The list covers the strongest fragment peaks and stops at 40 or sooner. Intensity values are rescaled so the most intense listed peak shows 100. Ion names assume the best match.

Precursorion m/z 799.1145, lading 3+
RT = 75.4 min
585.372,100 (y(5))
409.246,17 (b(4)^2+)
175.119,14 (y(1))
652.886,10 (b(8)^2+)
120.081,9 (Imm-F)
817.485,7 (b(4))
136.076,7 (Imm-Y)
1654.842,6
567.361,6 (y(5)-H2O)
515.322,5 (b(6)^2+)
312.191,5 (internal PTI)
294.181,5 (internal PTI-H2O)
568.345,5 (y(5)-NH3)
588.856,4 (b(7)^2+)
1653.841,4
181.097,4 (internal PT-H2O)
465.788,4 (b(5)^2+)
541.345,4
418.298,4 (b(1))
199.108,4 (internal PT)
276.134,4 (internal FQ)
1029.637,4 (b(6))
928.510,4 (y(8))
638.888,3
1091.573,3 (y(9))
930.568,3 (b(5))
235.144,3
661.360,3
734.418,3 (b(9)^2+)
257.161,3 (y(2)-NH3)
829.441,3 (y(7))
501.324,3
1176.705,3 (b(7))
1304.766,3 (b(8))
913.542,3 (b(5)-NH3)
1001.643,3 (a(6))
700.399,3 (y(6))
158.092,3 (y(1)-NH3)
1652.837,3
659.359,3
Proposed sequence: [TMTpro]-IRQDLVFQYVEDPTIVR - very strong, 99%
Precursor mass error: -0.6 ppm | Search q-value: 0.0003 | Precursor neutral mass: 2394.322 Da

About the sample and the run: This sample is of Rattus norvegicus origin. Conditions of this sample: material: whole brain. Protein digestion was performed with trypsin. For these measurements the instrument was Orbitrap Fusion and fragmentation was done by HCD.